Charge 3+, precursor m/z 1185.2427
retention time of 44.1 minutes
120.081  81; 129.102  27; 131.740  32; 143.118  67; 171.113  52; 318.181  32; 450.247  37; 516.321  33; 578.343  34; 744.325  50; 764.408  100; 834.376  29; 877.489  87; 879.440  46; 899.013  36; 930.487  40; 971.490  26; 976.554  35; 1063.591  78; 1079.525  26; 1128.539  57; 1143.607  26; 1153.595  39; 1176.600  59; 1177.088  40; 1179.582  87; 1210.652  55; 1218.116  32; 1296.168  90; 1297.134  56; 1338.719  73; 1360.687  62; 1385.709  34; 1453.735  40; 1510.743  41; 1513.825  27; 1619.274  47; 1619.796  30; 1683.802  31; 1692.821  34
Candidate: AVFSENWEGVEHLNALGSGSMGAFSVLGEKFQR
Confidence: confident
Modified residues: none | Calculated monoisotopic mass: 3552.7096 Da | Error: -0.9 ppm | Neutral mass: 3552.706 Da | Order not fixed by the main ion series: A1-V2, S4-E5, G9-V10, H12-N14, G17-M21, G22-A23, G28-E29, F31-R33
Peak annotations: immonium F 120.081; a2 143.118; b2 171.113; b3 318.181; y3 450.247; y4 578.343; y6 764.408; b7 834.376; y7 877.489; y17^2 879.440; y19^2 971.490; y8 976.554; y9 1063.591; y30^3 1079.525; y31^3 1128.539; y22^2 1153.595; prec-NH3^3 1179.582; y10 1210.652; y23^2 1218.116; y25^2 1296.168; y12 1338.719; y26^2 1360.687; y27^2 1453.735; y28^2 1510.743; b15 1683.802

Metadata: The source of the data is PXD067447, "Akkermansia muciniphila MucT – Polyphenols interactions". The specimen is from Akkermansia muciniphila ATCC BAA-835. Experimental condition: strain: MucT (ATCC BAA-835); material: cells; medium: basal medium; treatment: vehicle control; time: 21 h. Digestion was done with trypsin. Data were collected with HCD fragmentation on Orbitrap Exploris 480.